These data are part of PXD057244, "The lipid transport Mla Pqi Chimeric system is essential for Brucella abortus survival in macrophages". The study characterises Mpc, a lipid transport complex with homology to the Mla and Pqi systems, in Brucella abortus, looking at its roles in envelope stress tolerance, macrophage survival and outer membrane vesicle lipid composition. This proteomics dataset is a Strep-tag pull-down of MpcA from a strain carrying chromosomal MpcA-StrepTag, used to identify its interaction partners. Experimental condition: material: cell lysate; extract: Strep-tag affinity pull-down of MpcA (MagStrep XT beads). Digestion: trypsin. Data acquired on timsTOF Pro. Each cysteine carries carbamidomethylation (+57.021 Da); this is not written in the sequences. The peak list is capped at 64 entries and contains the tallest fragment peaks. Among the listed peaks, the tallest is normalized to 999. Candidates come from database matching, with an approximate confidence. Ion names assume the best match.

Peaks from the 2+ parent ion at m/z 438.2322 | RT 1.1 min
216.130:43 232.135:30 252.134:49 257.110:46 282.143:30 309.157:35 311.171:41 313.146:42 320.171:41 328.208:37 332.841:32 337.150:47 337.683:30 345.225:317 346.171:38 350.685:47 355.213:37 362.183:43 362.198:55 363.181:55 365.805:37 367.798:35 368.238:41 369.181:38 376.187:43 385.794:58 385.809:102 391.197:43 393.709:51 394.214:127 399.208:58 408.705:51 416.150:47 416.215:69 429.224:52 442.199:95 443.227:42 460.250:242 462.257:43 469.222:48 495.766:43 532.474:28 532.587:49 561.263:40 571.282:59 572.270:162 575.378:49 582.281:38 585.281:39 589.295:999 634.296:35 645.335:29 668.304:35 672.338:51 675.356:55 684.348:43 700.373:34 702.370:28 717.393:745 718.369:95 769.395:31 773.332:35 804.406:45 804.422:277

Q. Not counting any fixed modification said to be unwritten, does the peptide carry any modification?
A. No modifications to list.

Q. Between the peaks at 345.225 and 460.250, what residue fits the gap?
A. Spacing 115.025 -> aspartate (D), residue mass 115.027.

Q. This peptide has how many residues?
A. Number of residues: 8.

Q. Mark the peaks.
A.
y3	345.225
y4	460.250
y5	589.295
y6	717.393
y7	804.422
b4	416.215
y4-17	443.227
y5-18	571.282
y5-17	572.270
y6-17^2	350.685
y7-18^2	393.709
parent-18^2	429.224

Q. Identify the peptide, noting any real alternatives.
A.
#1 ASKEDLGR, probability 99%

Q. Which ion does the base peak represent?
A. At m/z 589.295: y5, corresponding to the last 5 residues (EDLGR), charge 1+.